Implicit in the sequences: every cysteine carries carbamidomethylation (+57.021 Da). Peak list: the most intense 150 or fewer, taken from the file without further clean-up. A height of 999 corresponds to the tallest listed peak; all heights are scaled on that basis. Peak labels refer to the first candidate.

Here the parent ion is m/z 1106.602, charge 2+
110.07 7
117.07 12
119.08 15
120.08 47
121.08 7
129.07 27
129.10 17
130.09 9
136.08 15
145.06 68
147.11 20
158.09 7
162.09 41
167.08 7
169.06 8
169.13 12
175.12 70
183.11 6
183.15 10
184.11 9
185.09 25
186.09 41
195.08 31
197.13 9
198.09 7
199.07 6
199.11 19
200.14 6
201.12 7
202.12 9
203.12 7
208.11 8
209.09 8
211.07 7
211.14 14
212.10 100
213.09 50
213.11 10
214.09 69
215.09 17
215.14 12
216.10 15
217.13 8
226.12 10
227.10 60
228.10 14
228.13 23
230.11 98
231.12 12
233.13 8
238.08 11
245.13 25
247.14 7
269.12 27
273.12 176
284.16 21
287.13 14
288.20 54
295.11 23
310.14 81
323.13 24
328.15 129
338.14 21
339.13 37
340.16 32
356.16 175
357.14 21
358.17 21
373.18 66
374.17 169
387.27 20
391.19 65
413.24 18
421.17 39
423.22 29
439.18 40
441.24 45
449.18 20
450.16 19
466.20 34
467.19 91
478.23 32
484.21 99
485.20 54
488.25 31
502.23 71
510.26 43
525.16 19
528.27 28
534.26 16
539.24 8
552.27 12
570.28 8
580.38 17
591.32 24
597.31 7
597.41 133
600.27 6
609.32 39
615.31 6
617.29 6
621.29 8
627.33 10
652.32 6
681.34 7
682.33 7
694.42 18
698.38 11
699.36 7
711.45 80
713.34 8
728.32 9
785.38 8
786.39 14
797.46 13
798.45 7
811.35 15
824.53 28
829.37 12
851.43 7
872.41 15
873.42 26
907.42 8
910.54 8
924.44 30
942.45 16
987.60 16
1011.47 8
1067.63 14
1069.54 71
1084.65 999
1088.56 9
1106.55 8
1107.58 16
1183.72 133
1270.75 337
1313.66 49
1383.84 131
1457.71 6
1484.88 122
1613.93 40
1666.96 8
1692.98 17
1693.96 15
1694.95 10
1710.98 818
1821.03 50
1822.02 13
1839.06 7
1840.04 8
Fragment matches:
175.12 → y1 +R
288.20 → y2 +L
387.27 → y3 +V
597.41 → y5 +PL
711.45 → y6 +N
824.53 → y7 +L
987.60 → y8 +Y
1084.65 → y9 +P
1183.72 → y10 +V
1270.75 → y11 +S
1383.84 → y12 +L
1484.88 → y13 +T
1613.93 → y14 +E
1710.98 → y15 +P
145.06 → b2 +SG
273.12 → b3 +Q
374.17 → b4 +T
502.23 → b5 +Q
728.32 → b7 +PE
829.37 → b8 +T
942.45 → b9 +L
158.09 → y1-NH3
580.38 → y5-NH3
694.42 → y6-NH3
1067.63 → y9-NH3
1692.98 → y15-H2O
1693.96 → y15-NH3
1821.03 → y16-H2O
356.16 → b4-H2O
357.14 → b4-NH3
484.21 → b5-H2O
485.20 → b5-NH3
811.35 → b8-H2O
924.44 → b9-H2O
1011.47 → b10-H2O
117.07 → a2
245.13 → a3
169.13 → int VP-CO
183.11 → int LS-H2O
183.15 → int PL-CO
184.11 → int NP-CO
186.09 → int GQ
197.13 → int VP
199.11 → int PE-CO
200.14 → int LN-CO
201.12 → int LS
202.12 → int QT-CO
209.09 → int PE-H2O
211.14 → int PL
212.10 → int NP
215.14 → int TL
226.12 → int QP
227.10 → int PE
228.13 → int LN
230.11 → int QT
269.12 → int GQT-H2O
284.16 → int SVP
287.13 → int GQT
310.14 → int PET-H2O
328.15 → int PET
340.16 → int QTQ-H2O
358.17 → int QTQ
441.24 → int PETL
488.25 → int PYLN
528.27 → int PETLS
627.33 → int PETLSV
136.08 → immonium Y
213.11 → int NP isotope
231.12 → int QT isotope
1822.02 → y16-H2O isotope
Top hit: SGQTQPETLSVPYLNPLVLR (confidence 99%)
Monoisotopic mass: 2211.1899 Da | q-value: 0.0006 | Observed mass: 2211.189 Da | Order not fixed by the main ion series: S1-G2, P16-L17

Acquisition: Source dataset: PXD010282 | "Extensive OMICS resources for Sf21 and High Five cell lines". Species in the dataset: Spodoptera frugiperda and Trichoplusia ni. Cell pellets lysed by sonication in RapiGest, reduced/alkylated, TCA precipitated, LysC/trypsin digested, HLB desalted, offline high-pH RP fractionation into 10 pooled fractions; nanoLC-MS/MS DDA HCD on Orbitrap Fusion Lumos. Sample conditions: strain: Sf21; material: cells; extract: tryptic peptides, high pH reversed-phase prefractionated; method: MaxQuant Andromeda peak list, HCD FTMS. The peptides come from proteins digested with trypsin. Fragments with a clear isotope pattern were recalculated as singly charged ions.